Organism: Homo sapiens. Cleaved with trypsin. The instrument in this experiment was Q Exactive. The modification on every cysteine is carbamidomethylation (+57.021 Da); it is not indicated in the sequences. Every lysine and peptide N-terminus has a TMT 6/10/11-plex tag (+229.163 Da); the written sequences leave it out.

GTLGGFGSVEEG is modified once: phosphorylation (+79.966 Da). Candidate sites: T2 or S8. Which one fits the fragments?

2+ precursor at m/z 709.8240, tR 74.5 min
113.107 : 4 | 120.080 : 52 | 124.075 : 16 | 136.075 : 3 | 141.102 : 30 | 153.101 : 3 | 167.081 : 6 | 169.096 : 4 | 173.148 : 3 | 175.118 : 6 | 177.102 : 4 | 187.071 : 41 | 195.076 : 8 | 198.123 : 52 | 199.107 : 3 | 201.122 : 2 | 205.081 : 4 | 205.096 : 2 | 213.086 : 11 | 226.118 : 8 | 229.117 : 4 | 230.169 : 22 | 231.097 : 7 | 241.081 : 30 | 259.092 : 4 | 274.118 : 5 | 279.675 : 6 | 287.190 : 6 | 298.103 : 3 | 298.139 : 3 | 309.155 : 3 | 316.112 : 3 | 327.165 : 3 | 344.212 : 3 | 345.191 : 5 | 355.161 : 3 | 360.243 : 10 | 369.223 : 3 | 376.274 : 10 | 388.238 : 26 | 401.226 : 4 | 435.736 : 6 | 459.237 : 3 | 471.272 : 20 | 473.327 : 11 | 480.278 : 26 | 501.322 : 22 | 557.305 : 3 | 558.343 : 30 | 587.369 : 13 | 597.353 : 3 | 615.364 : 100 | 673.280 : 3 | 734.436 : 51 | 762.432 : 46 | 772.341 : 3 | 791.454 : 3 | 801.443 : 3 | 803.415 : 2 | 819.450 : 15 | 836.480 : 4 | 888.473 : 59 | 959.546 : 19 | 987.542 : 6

The site is S8, that is, GTLGGFGS(ph)VEEG. ion(s): b4 at 558.343, b5 at 615.364 and b6 at 762.432 | fits: S8 | does not fit: T2.

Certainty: 0.99
Peak assignments:
120.080: immonium F
177.102: internal GF-CO
187.071: y2-H2O
201.122: internal VE-CO
205.081: y2
205.096: internal GF
229.117: internal VE
230.169: tag ion
231.097: internal EE-CO
241.081: internal EE-H2O
259.092: internal EE
287.190: b1
316.112: y3-H2O
360.243: a2
388.238: b2
473.327: a3
501.322: b3
558.343: b4
587.369: a5
597.353: b5-H2O
615.364: b5
734.436: a6
762.432: b6
791.454: a7
801.443: b7-H2O
819.450: b7
888.473: b8-H3PO4
987.542: b9-H3PO4